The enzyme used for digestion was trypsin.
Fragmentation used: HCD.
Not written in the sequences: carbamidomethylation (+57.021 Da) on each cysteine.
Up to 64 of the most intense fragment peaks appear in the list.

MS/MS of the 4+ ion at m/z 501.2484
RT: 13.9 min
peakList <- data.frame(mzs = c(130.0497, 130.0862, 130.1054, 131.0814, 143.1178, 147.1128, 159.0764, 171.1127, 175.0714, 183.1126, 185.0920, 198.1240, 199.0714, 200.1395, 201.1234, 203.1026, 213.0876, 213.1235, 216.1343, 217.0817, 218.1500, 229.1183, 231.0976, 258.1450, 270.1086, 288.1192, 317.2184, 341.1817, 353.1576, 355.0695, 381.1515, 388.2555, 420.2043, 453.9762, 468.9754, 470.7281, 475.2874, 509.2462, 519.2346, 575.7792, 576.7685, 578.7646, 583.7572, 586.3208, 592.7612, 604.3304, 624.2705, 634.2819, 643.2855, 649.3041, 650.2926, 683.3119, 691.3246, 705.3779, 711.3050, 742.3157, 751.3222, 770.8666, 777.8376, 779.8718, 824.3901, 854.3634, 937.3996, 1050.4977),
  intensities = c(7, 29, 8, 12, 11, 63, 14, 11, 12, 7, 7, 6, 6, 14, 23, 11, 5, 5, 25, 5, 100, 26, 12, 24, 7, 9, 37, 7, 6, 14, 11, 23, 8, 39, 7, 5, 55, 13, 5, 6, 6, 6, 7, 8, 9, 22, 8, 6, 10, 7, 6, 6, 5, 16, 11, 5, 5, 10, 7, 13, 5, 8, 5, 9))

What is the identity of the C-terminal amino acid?
That is lysine (K).

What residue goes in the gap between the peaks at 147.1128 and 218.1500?
Observed difference: 71.0372. Matching residue: alanine (A). Residue mass: 71.0371.

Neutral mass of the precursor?
2000.964 Da, found by subtracting 1.00728 from the m/z and multiplying the difference by 4.

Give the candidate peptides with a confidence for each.
- IN[Deamidated]SKGEGHKDTETESAVAK (prob. 0.99)

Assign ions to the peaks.
130.09: y1-NH3
131.08: internal-SA-CO
143.12: internal-AV-CO
147.11: y1
159.08: internal-SA
171.11: internal-AV
198.12: internal-SK-H2O
199.07: internal-DT-H2O
200.14: y2-H2O
201.12: a2
203.10: internal-TE-CO
213.09: internal-TE-H2O
216.13: internal-SK
217.08: internal-DT
218.15: y2
229.12: b2
231.10: internal-TE
258.15: internal-SAV
270.11: internal-ESA-H2O
288.12: internal-ESA
317.22: y3
381.15: internal-GEGH
388.26: y4
475.29: y5
575.78: b11-H2O^2
586.32: y6-H2O
604.33: y6
649.30: b12^2
705.38: y7
770.87: y15-H2O^2
779.87: y15^2
824.39: b8
1050.50: y10